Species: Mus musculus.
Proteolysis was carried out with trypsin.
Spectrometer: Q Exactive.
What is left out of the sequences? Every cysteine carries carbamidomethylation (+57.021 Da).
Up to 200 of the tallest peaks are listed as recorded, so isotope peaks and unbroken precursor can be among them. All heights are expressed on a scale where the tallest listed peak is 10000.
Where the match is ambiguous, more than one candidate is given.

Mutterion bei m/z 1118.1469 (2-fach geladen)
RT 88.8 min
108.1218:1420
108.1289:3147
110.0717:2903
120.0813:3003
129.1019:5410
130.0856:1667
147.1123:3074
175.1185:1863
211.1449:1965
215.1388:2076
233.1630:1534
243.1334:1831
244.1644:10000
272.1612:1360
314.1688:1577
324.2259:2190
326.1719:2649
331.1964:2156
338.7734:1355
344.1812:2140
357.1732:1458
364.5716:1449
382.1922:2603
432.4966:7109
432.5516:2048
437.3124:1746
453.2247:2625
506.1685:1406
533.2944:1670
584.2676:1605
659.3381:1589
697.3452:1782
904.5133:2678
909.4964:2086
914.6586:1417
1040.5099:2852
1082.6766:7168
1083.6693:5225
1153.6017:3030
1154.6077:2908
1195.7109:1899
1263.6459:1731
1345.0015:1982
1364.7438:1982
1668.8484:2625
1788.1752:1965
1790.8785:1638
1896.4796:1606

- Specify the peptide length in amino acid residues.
  Residues: 20.

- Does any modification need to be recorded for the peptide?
  No.

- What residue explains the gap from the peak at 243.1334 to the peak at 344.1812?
  Gap of 101.0478 observed, consistent with residue mass 101.0477 for threonine (T).

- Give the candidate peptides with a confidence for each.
    ELTLMALHMIPLILLTTSPK, 98%

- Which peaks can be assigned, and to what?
  110.0717: imm. H | 129.1019: y1-H2O | 130.0856: y1-NH3 | 147.1123: y1 | 211.1449: internal IP | 215.1388: a2 | 243.1334: b2 | 244.1644: y2 | 314.1688: y3-NH3 | 324.2259: internal IPL | 326.1719: b3-H2O | 331.1964: y3 | 344.1812: b3 | 382.1922: internal LHM | 437.3124: internal IPLI | 453.2247: internal MALH | 533.2944: y5 | 659.3381: b6 | 909.4964: b8 | 1040.5099: b9 | 1082.6766: y10 | 1153.6017: b10 | 1154.6077: b10 isotope

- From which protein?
  NADH-ubiquinone oxidoreductase chain 4 (Mtnd4, P03911), residues 433 to 452; it is shared, with other genes numbering 1.